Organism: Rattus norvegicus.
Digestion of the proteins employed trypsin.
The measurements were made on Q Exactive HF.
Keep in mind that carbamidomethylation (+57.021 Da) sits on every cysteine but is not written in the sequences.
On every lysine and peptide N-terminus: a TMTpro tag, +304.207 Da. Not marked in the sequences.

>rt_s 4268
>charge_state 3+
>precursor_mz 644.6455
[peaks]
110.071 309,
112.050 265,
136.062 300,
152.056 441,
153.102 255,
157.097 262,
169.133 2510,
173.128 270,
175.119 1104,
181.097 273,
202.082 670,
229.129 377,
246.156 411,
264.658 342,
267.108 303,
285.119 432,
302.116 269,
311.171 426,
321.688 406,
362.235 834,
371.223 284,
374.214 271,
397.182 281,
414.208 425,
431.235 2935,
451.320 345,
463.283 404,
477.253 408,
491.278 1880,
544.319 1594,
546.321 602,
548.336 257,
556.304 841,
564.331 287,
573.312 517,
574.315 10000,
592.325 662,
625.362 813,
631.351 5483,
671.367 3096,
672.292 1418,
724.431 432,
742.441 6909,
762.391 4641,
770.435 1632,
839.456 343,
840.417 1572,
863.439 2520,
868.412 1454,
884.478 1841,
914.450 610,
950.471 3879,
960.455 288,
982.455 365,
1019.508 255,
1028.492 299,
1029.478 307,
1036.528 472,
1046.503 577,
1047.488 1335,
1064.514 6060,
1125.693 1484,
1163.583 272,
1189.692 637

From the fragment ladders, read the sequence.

The neutral mass is 1930.915 Da for the 3+ precursor at m/z 644.6455.

The y ladder begins at 19.018 (water plus a proton) and is read from the C-terminus:
y1 175.119: +156.101 = R
y2 246.156: +71.037 = A
y3 374.214: +128.058 = Q
y4 431.235: +57.021 = G
y5 544.319: +113.084 = L/I
y6 631.351: +87.032 = S
y7 762.391: +131.040 = M
y8 863.439: +101.048 = T
y9 950.471: +87.032 = S
y10 1064.514: +114.043 = N
y11 1163.583: +99.069 = V
Intact peptide (MH+) less the final y ion: 768.34 = an unresolved gap

b series, reading in from the N-terminus, initial value a proton (1.007):
b1 362.235: +361.228 = G with the terminal +304.21
b2 491.278: +129.043 = E
b3 672.292: +181.014 = T(+79.97)
b5 868.412: +196.120 = a gap that could be P + V
b6 982.455: +114.043 = N

b 672.292 plus y 1163.583 differs from the neutral mass plus two protons by 97.05 = P

The matched peptide is GET(+79.97)PVNSTMSIGQAR, calculated mass 1930.914 Da. The mass differences alone cannot distinguish L from I.

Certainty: 0.99
Labelled peaks: 175.12 [y1], 202.08 [int(NS)], 229.13 [y2-NH3], 246.16 [y2], 311.17 [int(PVN)], 362.24 [b1], 374.21 [y3], 414.21 [y4-NH3], 431.24 [y4], 463.28 [a2], 491.28 [b2], 544.32 [y5], 574.32 [b3-H3PO4], 631.35 [y6], 671.37 [b4-H3PO4], 672.29 [b3], 762.39 [y7], 770.44 [b5-H3PO4], 840.42 [a5], 863.44 [y8], 868.41 [b5], 884.48 [b6-H3PO4], 950.47 [y9], 982.46 [b6], 1046.50 [y10-H2O], 1047.49 [y10-NH3], 1064.51 [y10], 1163.58 [y11]